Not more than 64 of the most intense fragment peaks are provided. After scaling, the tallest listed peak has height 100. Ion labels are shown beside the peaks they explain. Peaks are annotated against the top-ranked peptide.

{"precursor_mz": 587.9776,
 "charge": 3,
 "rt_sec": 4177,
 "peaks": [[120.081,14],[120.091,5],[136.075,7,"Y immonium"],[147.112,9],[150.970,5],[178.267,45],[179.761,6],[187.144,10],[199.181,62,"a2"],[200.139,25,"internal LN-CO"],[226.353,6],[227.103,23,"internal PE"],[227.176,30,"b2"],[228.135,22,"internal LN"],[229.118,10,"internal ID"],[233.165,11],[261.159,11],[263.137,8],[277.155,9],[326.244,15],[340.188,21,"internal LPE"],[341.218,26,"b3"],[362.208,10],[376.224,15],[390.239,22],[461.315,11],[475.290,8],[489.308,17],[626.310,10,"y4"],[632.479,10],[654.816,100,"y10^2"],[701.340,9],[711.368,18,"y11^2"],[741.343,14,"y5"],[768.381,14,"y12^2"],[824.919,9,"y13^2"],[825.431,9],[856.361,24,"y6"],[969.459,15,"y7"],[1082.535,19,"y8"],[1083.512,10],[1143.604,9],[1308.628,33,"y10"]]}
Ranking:
1) ILNLPELIDDC(cam)KYR	0.99
Modifications: carbamidomethylation on C11 | Monoisotopic mass: 1760.9131 Da | Precursor error: -1.2 ppm | Cleavages seen: 9 of 13 | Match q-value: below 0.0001 | Protein's organism: Mus musculus | Neutral mass: 1760.911 Da | Residues the ladder does not order: P5-E6, C11-R14

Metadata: The sample originates from Mus musculus. Conditions of this sample: material: kidney; time: adult; extract: 80S ribosome (monosome) proteins. enzyme=trypsin. The instrument in this experiment was Orbitrap Fusion Lumos; ions were fragmented by HCD.